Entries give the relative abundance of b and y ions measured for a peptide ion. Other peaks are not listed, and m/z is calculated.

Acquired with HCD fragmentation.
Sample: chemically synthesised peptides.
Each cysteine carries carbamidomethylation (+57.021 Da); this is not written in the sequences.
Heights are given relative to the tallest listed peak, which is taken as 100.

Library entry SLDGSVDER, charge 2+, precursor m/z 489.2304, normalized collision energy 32
175.119=10 <y_1>
201.123=23 <b_2>
304.162=35 <y_2>
316.150=5 <b_3>
373.172=1 <b_4>
419.188=7 <y_3>
518.257=8 <y_4>
605.289=7 <y_5>
662.310=46 <y_6>
777.337=100 <y_7>
890.421=1 <y_8>

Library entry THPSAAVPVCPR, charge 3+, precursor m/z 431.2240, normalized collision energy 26
175.119=2 <y_1>
239.114=15 <b_2>
272.172=5 <y_2>
283.140=2 <b_6^2>
314.665=65 <y_5^2>
332.674=1 <b_7^2>
336.167=1 <b_3>
364.200=1 <y_6^2>
423.199=1 <b_4>
430.735=2 <b_9^2>
432.202=27 <y_3>
494.236=8 <b_5>
527.279=1 <y_10^2>
531.271=22 <y_4>
565.273=65 <b_6>
628.324=100 <y_5>
664.341=16 <b_7>
727.392=1 <y_6>

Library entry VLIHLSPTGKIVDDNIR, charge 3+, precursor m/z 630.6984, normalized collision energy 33
175.119=10 <y_1>
213.160=38 <b_2>
288.203=2 <y_2>
326.244=1 <b_3>
402.246=25 <y_3>
463.303=20 <b_4>
486.777=4 <y_8^2>
515.288=7 <y_9^2>
517.273=31 <y_4>
523.821=1 <b_10^2>
565.812=3 <y_10^2>
576.387=16 <b_5>
580.364=8 <b_11^2>
614.338=29 <y_11^2>
632.300=51 <y_5>
657.854=33 <y_12^2>
663.419=21 <b_6>
687.411=1 <b_13^2>
714.396=22 <y_13^2>
731.368=100 <y_6>
782.926=29 <y_14^2>
839.468=14 <y_15^2>
844.452=59 <y_7>
861.519=6 <b_8>
896.010=1 <y_16^2>
918.541=8 <b_9>
972.547=4 <y_8>
1029.569=9 <y_9>
1046.636=7 <b_10>
1130.616=4 <y_10>
1227.669=14 <y_11>
1314.701=12 <y_12>
1427.785=3 <y_13>

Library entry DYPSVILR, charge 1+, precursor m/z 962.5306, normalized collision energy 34
175.119=100 <y_1>
279.098=12 <b_2>
288.203=14 <y_2>
376.150=7 <b_3>
463.182=11 <b_4>
562.251=9 <b_5>
675.335=7 <b_6>
684.440=11 <y_6>
847.504=38 <y_7>

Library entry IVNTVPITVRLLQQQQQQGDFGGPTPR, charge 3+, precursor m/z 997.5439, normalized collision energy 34
175.119=2 <y_1>
213.160=21 <b_2>
272.172=6 <y_2>
327.203=11 <b_3>
428.250=17 <b_4>
470.272=2 <y_4>
584.315=4 <y_6>
731.383=26 <y_7>
846.410=1 <y_8>
903.432=5 <y_9>
1027.530=1 <y_18^2>
1031.490=3 <y_10>
1077.064=1 <y_19^2>
1127.588=2 <y_20^2>
1159.549=3 <y_11>
1184.130=1 <y_21^2>
1232.656=100 <y_22^2>
1232.669=100 <b_22^2>
1282.191=5 <y_23^2>
1287.608=2 <y_12>
1319.841=1 <b_12>
1332.714=4 <y_24^2>
1389.736=9 <y_25^2>
1415.666=2 <y_13>
1439.270=1 <y_26^2>
1543.725=1 <y_14>
1671.783=1 <y_15>
1784.867=1 <y_16>

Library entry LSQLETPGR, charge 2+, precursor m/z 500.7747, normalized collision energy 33
175.119=35 <y_1>
201.123=29 <b_2>
232.140=5 <y_2>
329.193=60 <y_3>
400.717=6 <y_7^2>
430.241=60 <y_4>
444.233=11 <y_8^2>
559.283=100 <y_5>
571.309=6 <b_5>
672.356=87 <b_6>
672.367=87 <y_6>
800.426=29 <y_7>
887.458=31 <y_8>

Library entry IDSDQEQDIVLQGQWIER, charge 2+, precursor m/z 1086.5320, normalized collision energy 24
175.119=15 <y_1>
304.162=21 <y_2>
417.246=16 <y_3>
431.177=2 <b_4>
559.236=9 <b_5>
603.325=24 <y_4>
688.278=15 <b_6>
731.383=9 <y_5>
788.405=87 <y_6>
816.337=18 <b_7>
871.447=8 <y_14^2>
916.464=60 <y_7>
931.364=28 <b_8>
972.477=7 <y_16^2>
1029.548=100 <y_8>
1044.448=43 <b_9>
1128.616=67 <y_9>
1143.516=49 <b_10>
1241.700=14 <y_10>
1256.600=24 <b_11>
1356.727=14 <y_11>
1384.659=21 <b_12>
1441.681=2 <b_13>
1484.786=10 <y_12>
1569.739=2 <b_14>
1613.828=2 <y_13>

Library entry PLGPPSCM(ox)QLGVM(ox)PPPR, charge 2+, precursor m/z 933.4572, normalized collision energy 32
175.119=6 <y_1>
211.144=10 <b_2>
268.166=18 <b_3>
272.172=7 <y_2>
365.218=12 <b_4>
369.224=16 <y_3>
466.277=100 <y_4>
549.303=20 <b_6>
613.313=19 <y_5>
709.334=4 <b_7>
712.381=5 <y_6>
751.352=11 <y_13^2>
769.403=31 <y_7>
799.878=63 <y_14^2>
828.389=19 <y_15^2>
882.487=16 <y_8>
1010.545=12 <y_9>
1097.512=4 <b_10>
1157.581=6 <y_10>
1253.602=14 <b_12>
1317.611=2 <y_11>
1400.637=2 <b_13>
1404.643=5 <y_12>
1501.696=15 <y_13>

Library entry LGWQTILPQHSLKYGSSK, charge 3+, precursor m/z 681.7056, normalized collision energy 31
147.113=49 <y_1>
171.113=15 <b_2>
234.145=6 <y_2>
357.192=12 <b_3>
378.198=9 <y_4>
485.251=8 <b_4>
503.769=11 <y_9^2>
541.262=12 <y_5>
616.325=100 <y_11^2>
669.357=10 <y_6>
672.867=70 <y_12^2>
729.409=10 <y_13^2>
779.933=41 <y_14^2>
782.441=7 <y_7>
843.962=14 <y_15^2>
869.473=16 <y_8>
905.486=6 <b_16^2>
1006.532=16 <y_9>
1134.590=5 <y_10>
1231.643=36 <y_11>
1344.727=8 <y_12>

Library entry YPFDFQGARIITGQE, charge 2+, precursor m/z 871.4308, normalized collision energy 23
148.060=4 <y_1>
261.123=25 <b_2>
276.119=19 <y_2>
333.140=29 <y_3>
408.192=19 <b_3>
434.188=70 <y_4>
523.219=38 <b_4>
541.756=2 <b_9^2>
547.272=17 <y_5>
598.298=2 <b_10^2>
610.325=2 <y_11^2>
654.840=12 <b_11^2>
660.356=10 <y_6>
667.839=2 <y_12^2>
670.287=15 <b_5>
705.364=29 <b_12^2>
733.875=8 <b_13^2>
741.373=13 <y_13^2>
789.899=84 <y_14^2>
797.904=100 <b_14^2>
816.457=18 <y_7>
855.367=5 <b_7>
887.495=9 <y_8>
926.404=6 <b_8>
944.516=45 <y_9>
1072.575=23 <y_10>
1082.505=11 <b_9>
1195.589=11 <b_10>
1219.643=25 <y_11>
1308.674=47 <b_11>
1334.670=20 <y_12>
1409.721=19 <b_12>
1466.743=7 <b_13>
1481.738=17 <y_13>

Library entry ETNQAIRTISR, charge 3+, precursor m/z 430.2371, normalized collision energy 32
175.119=12 <y_1>
188.121=1 <y_3^2>
231.098=3 <b_2>
238.645=1 <y_4^2>
262.151=13 <y_2>
316.696=41 <y_5^2>
373.238=65 <y_6^2>
375.235=6 <y_3>
407.214=3 <b_7^2>
408.756=100 <y_7^2>
472.785=50 <y_8^2>
476.283=15 <y_4>
529.807=84 <y_9^2>
580.331=23 <y_10^2>